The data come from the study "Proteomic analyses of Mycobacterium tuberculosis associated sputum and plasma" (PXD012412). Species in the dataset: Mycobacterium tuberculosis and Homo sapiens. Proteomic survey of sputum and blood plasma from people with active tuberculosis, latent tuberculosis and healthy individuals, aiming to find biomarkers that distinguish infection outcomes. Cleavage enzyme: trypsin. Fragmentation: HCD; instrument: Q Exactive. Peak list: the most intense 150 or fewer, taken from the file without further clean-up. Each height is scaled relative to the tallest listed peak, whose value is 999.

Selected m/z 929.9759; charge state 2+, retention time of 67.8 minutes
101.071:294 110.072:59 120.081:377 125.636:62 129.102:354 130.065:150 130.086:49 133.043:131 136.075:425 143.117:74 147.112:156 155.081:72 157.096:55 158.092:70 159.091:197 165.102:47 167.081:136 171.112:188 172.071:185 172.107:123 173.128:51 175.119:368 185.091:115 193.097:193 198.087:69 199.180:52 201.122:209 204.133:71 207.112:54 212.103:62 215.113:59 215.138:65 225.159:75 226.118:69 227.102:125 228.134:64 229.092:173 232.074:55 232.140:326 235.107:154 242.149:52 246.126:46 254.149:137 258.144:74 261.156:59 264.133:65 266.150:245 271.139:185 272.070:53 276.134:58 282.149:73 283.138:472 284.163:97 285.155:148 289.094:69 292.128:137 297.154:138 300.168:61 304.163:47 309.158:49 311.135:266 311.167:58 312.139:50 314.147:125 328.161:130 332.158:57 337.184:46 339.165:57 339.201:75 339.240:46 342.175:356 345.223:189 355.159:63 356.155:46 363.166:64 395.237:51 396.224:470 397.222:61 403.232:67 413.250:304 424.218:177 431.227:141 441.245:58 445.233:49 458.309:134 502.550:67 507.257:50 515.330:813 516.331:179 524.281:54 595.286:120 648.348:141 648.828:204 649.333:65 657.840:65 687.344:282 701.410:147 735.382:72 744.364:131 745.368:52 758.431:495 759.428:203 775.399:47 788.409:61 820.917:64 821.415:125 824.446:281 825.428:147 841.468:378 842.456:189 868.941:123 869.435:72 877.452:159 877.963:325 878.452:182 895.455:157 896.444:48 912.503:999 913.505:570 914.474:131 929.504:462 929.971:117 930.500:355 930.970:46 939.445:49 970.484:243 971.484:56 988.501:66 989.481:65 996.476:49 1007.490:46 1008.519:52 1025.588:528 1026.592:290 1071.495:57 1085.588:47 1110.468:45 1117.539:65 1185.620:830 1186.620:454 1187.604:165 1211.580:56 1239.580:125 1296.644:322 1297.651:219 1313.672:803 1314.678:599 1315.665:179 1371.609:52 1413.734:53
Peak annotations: 101.071 [immonium Q]; 133.043 [immonium C(cam)]; 143.117 [a2]; 158.092 [y1-17]; 159.091 [immonium W]; 171.112 [b2]; 175.119 [y1]; 215.113 [y2-17]; 229.092 [GNG internal]; 232.140 [y2]; 271.139 [NGV internal]; 285.155 [b3]; 328.161 [GNGV internal]; 342.175 [b4]; 345.223 [y3]; 413.250 [a5]; 424.218 [b5-17]; 441.245 [b5]; 458.309 [y4]; 515.330 [y5]; 516.331 [y5 M+1]; 701.410 [y6]; 758.431 [y7]; 759.428 [y7 M+1]; 929.971 [p(2+)]
Top hit: LGNGVQC(cam)LAM(cam)GWGLLGR
Est. probability: 40%
Other possibilities: (cam)-LGNGVQC(cam)LAMGWGLLGR (5%)
These differ only in where the modification sits.
Precursor neutral mass: 1857.937 Da